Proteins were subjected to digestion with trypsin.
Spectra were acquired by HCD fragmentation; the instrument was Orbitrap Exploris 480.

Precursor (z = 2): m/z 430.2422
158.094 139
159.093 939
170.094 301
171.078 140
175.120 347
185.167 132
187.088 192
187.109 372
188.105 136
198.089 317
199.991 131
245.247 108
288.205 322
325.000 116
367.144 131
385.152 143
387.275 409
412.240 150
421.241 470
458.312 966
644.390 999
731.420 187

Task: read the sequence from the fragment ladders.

The precursor sits at m/z 430.2422 with charge 2+, so the neutral mass is 858.470 Da.

y series, C-terminal end first, starting from the mass of water plus a proton (19.018):
y1 175.120: +156.102 = R
y2 288.205: +113.085 = L/I
y3 387.275: +99.070 = V
y4 458.312: +71.037 = A
y5 644.390: +186.078 = W
y6 731.420: +87.030 = S
Beyond the last y ion, up to the whole peptide (MH+): 128.06 = Q

QSWAVIR is the matched peptide, and its calculated mass is 858.471 Da. The steps do not tell L from I, so the letters chosen there are not shown by the ladders.

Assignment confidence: 99%
Ions assigned: [(644.390, "y5"), (458.312, "y4"), (159.093, "Imm-W"), (421.241, "p-H2O^2"), (387.275, "y3"), (175.120, "y1"), (288.205, "y2"), (198.089, "b2-H2O"), (731.420, "y6"), (385.152, "b3-NH3"), (158.094, "y1-NH3"), (188.105, "a2")]